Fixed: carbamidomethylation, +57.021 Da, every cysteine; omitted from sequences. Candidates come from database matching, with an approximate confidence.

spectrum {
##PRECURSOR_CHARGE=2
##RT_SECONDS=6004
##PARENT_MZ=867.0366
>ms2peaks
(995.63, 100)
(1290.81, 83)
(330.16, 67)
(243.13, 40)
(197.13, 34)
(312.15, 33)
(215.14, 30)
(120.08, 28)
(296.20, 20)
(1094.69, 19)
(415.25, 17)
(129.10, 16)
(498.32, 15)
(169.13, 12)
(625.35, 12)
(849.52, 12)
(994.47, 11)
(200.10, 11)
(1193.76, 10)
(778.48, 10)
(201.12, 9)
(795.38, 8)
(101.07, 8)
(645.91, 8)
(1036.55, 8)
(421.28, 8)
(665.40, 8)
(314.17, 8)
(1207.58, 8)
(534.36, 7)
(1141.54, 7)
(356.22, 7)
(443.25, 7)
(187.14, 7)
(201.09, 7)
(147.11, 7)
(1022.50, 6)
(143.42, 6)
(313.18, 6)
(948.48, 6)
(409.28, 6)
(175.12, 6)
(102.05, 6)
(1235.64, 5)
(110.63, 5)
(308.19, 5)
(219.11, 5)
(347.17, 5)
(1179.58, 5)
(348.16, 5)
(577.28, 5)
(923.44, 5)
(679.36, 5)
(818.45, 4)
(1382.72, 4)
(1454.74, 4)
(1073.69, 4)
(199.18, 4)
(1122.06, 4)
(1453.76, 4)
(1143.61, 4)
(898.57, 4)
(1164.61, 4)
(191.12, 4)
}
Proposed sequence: ITDLPVVPPIIIMLAK
Probability: 0.99
Alternative assignments: none
Elemental formula: C83H145N17O20S
Precursor mass error: +0.8 ppm
Share of listed intensity explained: 62%
Bond coverage: 8 of 15
Protein match: 4-coumarate--CoA ligase (AXG93_1513s1030, A0A176W9L3)
Position in protein: 289-304
Organism: Marchantia polymorpha
Observed mass: 1732.059 Da
Marked peaks: y1-H2O = 129.10; y1 = 147.11; a2 = 187.14; b2-H2O = 197.13; y2-NH3 = 201.12; b2 = 215.14; PVV internal = 296.20; PPI internal = 308.19; b3-H2O = 312.15; b3 = 330.16; LPVV internal = 409.28; a4 = 415.25; PPII internal = 421.28; b4 = 443.25; y9^2 = 498.32; PPIII internal = 534.36; y12^2 = 645.91; PPIIIM internal = 665.40; y8 = 898.57; y9 = 995.63; y10 = 1094.69; y11 = 1193.76; y12 = 1290.81

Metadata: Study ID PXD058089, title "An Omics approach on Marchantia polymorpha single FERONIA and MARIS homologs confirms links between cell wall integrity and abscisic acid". Biological source: Marchantia polymorpha. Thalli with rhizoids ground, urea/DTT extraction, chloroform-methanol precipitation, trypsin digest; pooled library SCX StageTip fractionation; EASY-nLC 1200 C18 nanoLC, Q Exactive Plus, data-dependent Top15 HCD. Protein digestion was performed with trypsin. The mass spectrometer used was Q Exactive Plus, with HCD as the fragmentation method.